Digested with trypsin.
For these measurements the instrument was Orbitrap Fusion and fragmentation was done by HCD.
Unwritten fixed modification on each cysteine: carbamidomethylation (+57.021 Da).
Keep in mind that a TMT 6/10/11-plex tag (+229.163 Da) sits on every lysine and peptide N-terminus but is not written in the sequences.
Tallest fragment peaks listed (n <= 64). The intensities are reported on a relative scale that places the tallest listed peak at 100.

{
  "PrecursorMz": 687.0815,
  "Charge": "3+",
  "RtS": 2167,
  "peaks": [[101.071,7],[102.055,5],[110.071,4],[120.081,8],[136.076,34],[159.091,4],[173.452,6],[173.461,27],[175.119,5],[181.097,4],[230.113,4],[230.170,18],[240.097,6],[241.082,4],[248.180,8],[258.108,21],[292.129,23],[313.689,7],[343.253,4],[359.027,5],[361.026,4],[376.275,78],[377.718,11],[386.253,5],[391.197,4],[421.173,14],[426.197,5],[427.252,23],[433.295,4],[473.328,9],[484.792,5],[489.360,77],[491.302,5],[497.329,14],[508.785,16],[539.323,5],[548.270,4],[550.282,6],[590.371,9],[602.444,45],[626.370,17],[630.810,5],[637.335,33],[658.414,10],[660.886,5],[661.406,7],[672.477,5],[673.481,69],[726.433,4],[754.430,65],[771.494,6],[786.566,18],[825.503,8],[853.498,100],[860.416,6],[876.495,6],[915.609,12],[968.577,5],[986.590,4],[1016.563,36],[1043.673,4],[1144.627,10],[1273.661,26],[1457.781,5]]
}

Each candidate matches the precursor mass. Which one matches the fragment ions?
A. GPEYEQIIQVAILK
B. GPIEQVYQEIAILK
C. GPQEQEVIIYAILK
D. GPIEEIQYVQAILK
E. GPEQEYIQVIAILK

Answer B: GPIEQVYQEIAILK.

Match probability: 0.99
Identified fragments: [(376.275, "y1 +K"), (489.360, "y2 +L"), (602.444, "y3 +I"), (673.481, "y4 +A"), (786.566, "y5 +I"), (915.609, "y6 +E"), (1043.673, "y7 +Q"), (497.329, "b3 +GPI"), (626.370, "b4 +E"), (754.430, "b5 +Q"), (853.498, "b6 +V"), (1016.563, "b7 +Y"), (1144.627, "b8 +Q"), (1273.661, "b9 +E"), (1457.781, "b11 +IA"), (726.433, "a5"), (825.503, "a6"), (230.113, "internal EQ-CO"), (240.097, "internal EQ-H2O"), (258.108, "internal EQ"), (292.129, "internal YQ"), (391.197, "internal QVY"), (421.173, "internal YQE"), (101.071, "imm. Q"), (102.055, "imm. E"), (136.076, "imm. Y"), (230.170, "cleaved tag")]
Likely also present: LFPALQSVVSQAVDK, charge 3, m/z 687.41; its peaks: y2 491.302, y3 590.371, b4 658.414, y4 661.406, b5 771.494, y6 876.495, b7 986.590